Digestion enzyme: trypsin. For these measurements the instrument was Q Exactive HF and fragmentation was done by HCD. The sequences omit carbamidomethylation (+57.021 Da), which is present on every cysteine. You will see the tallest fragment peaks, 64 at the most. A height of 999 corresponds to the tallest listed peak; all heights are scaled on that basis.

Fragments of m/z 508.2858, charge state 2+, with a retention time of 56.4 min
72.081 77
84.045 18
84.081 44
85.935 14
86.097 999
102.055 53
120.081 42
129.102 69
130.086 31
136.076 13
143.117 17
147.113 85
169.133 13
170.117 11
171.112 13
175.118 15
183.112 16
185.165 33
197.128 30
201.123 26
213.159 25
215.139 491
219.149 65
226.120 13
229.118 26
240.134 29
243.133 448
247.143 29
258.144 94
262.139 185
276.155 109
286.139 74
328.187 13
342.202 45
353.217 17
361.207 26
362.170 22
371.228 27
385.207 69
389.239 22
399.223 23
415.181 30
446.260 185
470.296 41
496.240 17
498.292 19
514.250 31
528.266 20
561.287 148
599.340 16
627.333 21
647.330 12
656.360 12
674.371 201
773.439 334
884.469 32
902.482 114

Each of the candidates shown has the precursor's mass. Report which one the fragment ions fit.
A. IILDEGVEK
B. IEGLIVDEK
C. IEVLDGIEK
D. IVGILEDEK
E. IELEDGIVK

C, namely IEVLDGIEK. Counting the matched b and y ions gives 4 for A, 5 for B, 11 for C, 4 for D and 4 for E.

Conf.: confident, 99%
Marked peaks:
| m/z | ion |
|---|---|
| 147.11 | y1 |
| 276.16 | y2 |
| 389.24 | y3 |
| 446.26 | y4 |
| 561.29 | y5 |
| 674.37 | y6 |
| 773.44 | y7 |
| 902.48 | y8 |
| 243.13 | b2 |
| 342.20 | b3 |
| 627.33 | b6 |
| 129.10 | y1-H2O |
| 130.09 | y1-NH3 |
| 258.14 | y2-H2O |
| 371.23 | y3-H2O |
| 656.36 | y6-H2O |
| 884.47 | y8-H2O |
| 215.14 | a2 |
| 599.34 | a6 |
| 143.12 | int GI-CO |
| 171.11 | int GI |
| 185.17 | int VL-CO |
| 201.12 | int EV-CO |
| 213.16 | int VL |
| 229.12 | int EV |
| 286.14 | int LDG |
| 328.19 | int VLD |
| 385.21 | int VLDG |
| 399.22 | int LDGI |
| 415.18 | int DGIE |
| 72.08 | imm(V) |
| 84.05 | imm(E-H2O) |
| 84.08 | imm(K-NH3) |
| 86.10 | imm(L/I) |
| 102.06 | imm(E) |